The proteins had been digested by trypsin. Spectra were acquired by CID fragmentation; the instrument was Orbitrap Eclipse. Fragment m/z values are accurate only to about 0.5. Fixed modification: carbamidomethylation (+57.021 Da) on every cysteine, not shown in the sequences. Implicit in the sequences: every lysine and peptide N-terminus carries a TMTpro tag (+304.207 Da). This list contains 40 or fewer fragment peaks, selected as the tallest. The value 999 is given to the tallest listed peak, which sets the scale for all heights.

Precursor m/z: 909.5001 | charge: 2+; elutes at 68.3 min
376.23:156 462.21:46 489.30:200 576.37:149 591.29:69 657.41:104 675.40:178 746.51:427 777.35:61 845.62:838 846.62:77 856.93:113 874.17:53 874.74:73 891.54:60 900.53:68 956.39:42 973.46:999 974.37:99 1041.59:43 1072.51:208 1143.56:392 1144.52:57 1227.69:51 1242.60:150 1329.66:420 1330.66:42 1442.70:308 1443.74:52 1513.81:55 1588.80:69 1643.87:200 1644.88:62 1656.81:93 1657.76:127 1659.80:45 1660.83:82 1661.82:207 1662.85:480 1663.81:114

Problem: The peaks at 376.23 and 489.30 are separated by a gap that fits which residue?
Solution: The observed gap, 113.07, agrees with the residue mass of leucine or isoleucine (L/I), 113.08.

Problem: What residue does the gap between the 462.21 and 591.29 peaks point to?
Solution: Gap: 129.08 | Match: glutamate (E) | Residue mass: 129.04

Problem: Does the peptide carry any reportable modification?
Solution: No.

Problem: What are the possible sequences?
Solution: AISVAVPVGEETADR [99%]

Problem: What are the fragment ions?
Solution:
376.23 b_1+
462.21 y_4+
489.30 b_2+
576.37 b_3+
591.29 y_5+
657.41 b_4-H2O+
675.40 b_4+
746.51 b_5+
777.35 y_7+
845.62 b_6+
846.62 b_6+ M+1
900.53 precursor-H2O++
956.39 y_9-NH3+
973.46 y_9+
974.37 y_9+ M+1
1041.59 b_8+
1072.51 y_10+
1143.56 y_11+
1144.52 y_11+ M+1
1227.69 b_10+
1242.60 y_12+
1329.66 y_13+
1330.66 y_13+ M+1
1442.70 y_14+
1443.74 y_14+ M+1
1643.87 b_14+
1644.88 b_14+ M+1

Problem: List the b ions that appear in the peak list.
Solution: b1, b2, b3, b4, b5, b6, b8, b10 and b14.